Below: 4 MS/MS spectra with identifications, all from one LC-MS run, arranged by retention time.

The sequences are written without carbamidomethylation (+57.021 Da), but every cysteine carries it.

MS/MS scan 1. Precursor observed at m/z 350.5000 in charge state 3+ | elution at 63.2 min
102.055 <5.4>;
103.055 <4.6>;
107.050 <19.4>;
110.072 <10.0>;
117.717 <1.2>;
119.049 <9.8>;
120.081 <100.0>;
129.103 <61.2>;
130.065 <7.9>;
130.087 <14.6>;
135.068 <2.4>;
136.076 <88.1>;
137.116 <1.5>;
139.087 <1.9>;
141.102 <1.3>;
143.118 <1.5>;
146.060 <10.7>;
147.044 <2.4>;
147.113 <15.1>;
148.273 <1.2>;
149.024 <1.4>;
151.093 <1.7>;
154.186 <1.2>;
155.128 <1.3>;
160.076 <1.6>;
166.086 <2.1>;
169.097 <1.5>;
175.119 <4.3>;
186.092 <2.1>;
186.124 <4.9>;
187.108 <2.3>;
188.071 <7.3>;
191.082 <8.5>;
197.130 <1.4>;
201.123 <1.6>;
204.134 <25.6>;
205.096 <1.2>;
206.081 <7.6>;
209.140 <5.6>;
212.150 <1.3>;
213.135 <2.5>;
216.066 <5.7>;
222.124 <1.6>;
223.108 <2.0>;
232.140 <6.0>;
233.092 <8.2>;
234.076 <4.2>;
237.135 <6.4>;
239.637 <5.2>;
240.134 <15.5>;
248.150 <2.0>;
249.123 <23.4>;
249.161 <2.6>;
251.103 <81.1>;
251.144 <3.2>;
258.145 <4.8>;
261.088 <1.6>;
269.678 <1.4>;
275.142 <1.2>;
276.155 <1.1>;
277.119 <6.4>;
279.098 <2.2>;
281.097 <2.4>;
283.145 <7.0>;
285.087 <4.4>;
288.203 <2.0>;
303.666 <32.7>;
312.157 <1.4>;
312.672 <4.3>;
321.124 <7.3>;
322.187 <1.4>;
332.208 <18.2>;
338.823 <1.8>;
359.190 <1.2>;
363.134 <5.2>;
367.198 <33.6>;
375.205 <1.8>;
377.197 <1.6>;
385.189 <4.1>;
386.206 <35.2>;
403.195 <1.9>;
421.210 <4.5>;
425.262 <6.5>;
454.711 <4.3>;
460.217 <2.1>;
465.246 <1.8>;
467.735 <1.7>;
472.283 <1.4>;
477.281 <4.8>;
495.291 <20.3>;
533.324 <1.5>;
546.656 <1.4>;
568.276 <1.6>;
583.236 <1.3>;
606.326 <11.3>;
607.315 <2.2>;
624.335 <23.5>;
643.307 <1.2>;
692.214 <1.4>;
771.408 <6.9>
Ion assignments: 147.113 -> y1, 204.134 -> y2, 367.198 -> y3, 495.291 -> y4, 248.150 -> y4++, 624.335 -> y5, 312.672 -> y5++, 771.408 -> y6, 386.206 -> y6++, 467.735 -> y7++, 279.098 -> b2, 129.103 -> y1-H2O, 130.087 -> y1-NH3, 186.124 -> y2-H2O, 187.108 -> y2-NH3, 477.281 -> y4-H2O, 239.637 -> y4-NH3++, 606.326 -> y5-H2O, 607.315 -> y5-NH3, 303.666 -> y5-H2O++, 377.197 -> y6-H2O++, 261.088 -> b2-H2O, 251.103 -> a2, 240.134 -> EK-H2O internal, 249.123 -> FE-CO internal, 258.145 -> EK internal, 277.119 -> FE internal, 421.210 -> EKY internal, 568.276 -> YFEK internal, 102.055 -> immonium E, 120.081 -> immonium F, 136.076 -> immonium Y
Possible peptides:
- DYFEKYGK: 90%

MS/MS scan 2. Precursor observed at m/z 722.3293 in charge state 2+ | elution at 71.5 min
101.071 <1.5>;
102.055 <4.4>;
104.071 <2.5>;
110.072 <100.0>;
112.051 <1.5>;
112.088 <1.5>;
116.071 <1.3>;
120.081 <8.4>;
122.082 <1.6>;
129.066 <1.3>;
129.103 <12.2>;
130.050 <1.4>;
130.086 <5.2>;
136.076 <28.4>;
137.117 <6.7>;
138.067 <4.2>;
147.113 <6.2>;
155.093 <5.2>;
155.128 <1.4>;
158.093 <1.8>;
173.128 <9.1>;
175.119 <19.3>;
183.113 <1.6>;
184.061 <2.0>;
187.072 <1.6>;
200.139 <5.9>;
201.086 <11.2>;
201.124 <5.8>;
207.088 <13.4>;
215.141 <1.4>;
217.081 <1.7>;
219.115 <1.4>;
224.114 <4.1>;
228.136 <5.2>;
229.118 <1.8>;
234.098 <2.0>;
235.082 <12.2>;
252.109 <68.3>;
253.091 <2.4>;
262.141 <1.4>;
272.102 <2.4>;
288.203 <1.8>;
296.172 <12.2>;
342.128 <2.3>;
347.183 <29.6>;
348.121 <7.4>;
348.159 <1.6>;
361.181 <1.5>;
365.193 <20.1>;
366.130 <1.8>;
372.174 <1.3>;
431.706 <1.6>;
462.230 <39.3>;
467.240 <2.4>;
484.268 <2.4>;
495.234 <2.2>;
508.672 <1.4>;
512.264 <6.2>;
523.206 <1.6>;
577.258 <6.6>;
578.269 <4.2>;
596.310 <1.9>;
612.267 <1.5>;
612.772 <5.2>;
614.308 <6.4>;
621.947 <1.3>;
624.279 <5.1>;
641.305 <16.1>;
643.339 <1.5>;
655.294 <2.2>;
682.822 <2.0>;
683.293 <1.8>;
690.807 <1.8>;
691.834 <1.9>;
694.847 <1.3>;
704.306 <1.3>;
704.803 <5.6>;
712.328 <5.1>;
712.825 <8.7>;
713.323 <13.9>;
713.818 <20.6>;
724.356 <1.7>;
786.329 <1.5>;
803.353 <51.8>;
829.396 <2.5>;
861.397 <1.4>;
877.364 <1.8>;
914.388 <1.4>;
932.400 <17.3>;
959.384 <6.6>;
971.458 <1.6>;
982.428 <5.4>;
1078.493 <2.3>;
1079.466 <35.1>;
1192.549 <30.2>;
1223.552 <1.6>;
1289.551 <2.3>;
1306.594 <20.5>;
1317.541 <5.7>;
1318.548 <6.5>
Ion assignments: 175.119 -> y1, 361.181 -> y3, 462.230 -> y4, 577.258 -> y5, 803.353 -> y7, 932.400 -> y8, 1079.466 -> y9, 1192.549 -> y10, 1306.594 -> y11, 252.109 -> b2, 365.193 -> b3, 512.264 -> b4, 641.305 -> b5, 982.428 -> b8, 158.093 -> y1-NH3, 786.329 -> y7-NH3, 914.388 -> y8-H2O, 234.098 -> b2-H2O, 235.082 -> b2-NH3, 347.183 -> b3-H2O, 495.234 -> b4-NH3, 624.279 -> b5-NH3, 224.114 -> a2, 484.268 -> a4, 713.323 -> precursor-H2O++, 713.818 -> precursor-NH3++, 187.072 -> GQ(deam) internal, 200.139 -> NL-CO internal, 217.081 -> DT internal, 228.136 -> NL internal, 342.128 -> PED internal, 102.055 -> immonium E, 110.072 -> immonium H, 112.088 -> immonium R-NH3, 120.081 -> immonium F
Possible peptides:
- HNLFEPEDTGQ(deam)R: 99%

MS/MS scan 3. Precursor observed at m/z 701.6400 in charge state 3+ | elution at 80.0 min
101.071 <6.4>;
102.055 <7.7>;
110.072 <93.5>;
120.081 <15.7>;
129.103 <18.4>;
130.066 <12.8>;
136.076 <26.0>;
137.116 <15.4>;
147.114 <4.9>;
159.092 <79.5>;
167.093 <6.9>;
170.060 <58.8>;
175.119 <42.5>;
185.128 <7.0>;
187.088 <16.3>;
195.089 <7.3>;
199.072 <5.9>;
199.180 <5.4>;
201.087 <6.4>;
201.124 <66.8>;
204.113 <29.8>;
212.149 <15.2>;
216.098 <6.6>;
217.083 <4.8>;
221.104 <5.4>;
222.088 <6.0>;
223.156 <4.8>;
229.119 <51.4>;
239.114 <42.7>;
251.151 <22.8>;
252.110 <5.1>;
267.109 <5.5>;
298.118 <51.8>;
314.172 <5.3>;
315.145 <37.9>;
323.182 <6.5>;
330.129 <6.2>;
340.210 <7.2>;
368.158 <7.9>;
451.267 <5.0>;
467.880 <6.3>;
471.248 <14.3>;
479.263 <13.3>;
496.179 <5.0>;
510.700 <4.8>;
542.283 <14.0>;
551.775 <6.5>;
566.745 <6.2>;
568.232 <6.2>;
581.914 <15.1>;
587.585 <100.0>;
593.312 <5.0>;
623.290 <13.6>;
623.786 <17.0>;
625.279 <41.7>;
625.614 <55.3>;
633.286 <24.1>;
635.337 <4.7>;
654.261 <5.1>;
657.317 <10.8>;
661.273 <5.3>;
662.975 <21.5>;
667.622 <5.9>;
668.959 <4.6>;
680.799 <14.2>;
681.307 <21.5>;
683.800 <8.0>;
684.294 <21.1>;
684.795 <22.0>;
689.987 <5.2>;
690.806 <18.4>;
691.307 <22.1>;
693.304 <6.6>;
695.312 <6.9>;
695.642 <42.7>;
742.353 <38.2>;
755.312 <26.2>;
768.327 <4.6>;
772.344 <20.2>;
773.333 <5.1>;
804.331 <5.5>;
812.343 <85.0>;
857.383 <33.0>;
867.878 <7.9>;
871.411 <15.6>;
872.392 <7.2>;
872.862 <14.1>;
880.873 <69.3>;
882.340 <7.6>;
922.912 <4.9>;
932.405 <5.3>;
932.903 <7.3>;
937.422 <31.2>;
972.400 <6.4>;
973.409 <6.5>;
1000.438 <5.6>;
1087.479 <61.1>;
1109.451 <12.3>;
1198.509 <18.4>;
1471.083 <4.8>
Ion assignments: 175.119 -> y1, 742.353 -> y5, 857.383 -> y6, 972.400 -> y7, 1109.451 -> y8, 633.286 -> y9++, 690.806 -> y10++, 755.312 -> y11++, 812.343 -> y12++, 880.873 -> y13++, 587.585 -> y13+++, 937.422 -> y14++, 625.279 -> y14+++, 662.975 -> y15+++, 229.119 -> b2, 479.263 -> b4, 593.312 -> b5, 623.290 -> b10++, 680.799 -> b11++, 201.124 -> a2, 451.267 -> a4, 695.312 -> precursor-H2O+++, 695.642 -> precursor-NH3+++, 496.179 -> HNED internal, 101.071 -> immonium Q, 102.055 -> immonium E, 110.072 -> immonium H, 120.081 -> immonium F, 136.076 -> immonium Y, 623.786 -> b10++ isotope, 625.614 -> y14+++ isotope, 681.307 -> b11++ isotope, 691.307 -> y10++ isotope, 973.409 -> y7 isotope
Possible peptides:
- DLLHNEDRHDDYFQER selected as M+1: 90%

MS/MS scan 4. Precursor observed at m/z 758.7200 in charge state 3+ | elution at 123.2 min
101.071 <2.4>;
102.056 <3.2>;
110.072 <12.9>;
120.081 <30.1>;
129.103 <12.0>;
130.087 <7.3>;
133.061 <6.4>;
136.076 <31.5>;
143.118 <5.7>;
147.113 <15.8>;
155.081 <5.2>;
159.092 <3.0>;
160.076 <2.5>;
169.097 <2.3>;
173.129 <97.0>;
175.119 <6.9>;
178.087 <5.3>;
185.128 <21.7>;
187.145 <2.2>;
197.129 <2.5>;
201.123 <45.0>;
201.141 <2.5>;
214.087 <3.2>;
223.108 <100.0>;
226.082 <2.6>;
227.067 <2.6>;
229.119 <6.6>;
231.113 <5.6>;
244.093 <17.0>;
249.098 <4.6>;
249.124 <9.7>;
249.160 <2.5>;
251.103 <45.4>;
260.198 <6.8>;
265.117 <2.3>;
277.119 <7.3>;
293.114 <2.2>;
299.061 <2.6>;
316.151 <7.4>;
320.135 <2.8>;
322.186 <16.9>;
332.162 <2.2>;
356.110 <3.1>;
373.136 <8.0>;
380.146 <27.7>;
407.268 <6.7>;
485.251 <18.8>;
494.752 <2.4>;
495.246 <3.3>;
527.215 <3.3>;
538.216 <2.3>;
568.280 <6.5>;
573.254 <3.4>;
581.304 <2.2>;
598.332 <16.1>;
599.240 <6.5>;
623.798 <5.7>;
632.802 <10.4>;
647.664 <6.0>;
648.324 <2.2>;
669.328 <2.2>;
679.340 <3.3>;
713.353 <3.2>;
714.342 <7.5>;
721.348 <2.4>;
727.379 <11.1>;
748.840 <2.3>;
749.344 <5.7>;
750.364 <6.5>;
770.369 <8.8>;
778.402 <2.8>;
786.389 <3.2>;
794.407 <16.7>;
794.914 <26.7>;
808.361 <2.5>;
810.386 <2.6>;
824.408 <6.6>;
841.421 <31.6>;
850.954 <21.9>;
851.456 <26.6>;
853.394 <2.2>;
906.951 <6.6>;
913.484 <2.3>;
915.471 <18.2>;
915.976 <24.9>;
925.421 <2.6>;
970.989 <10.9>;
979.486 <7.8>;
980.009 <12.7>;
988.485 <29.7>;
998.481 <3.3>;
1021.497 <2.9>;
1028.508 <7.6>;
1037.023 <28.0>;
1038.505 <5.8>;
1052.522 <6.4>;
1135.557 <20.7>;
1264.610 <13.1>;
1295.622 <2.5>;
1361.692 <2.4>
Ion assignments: 147.113 -> y1, 260.198 -> y2, 407.268 -> y3, 778.402 -> y6, 1021.497 -> y8, 794.407 -> y13++, 850.954 -> y14++, 915.471 -> y15++, 1037.023 -> y17++, 201.123 -> b2, 316.151 -> b3, 573.254 -> b5, 913.484 -> b8, 129.103 -> y1-H2O, 130.087 -> y1-NH3, 623.798 -> y10-NH3++, 906.951 -> y15-NH3++, 970.989 -> y16-NH3++, 1028.508 -> y17-NH3++, 925.421 -> b16-NH3++, 998.481 -> b17-H2O++, 173.129 -> a2, 373.136 -> DQE internal, 101.071 -> immonium Q, 102.056 -> immonium E, 120.081 -> immonium F, 794.914 -> y13++ isotope, 851.456 -> y14++ isotope, 915.976 -> y15++ isotope
Possible peptides:
- SLDQEIARPLENENQEFLK selected as M+1: 90%

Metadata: Taxon: Homo sapiens. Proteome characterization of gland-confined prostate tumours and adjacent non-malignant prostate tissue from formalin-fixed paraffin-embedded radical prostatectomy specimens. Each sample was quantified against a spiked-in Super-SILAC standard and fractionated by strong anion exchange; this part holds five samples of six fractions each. Protease used: trypsin. For these spectra the fragmentation method was HCD.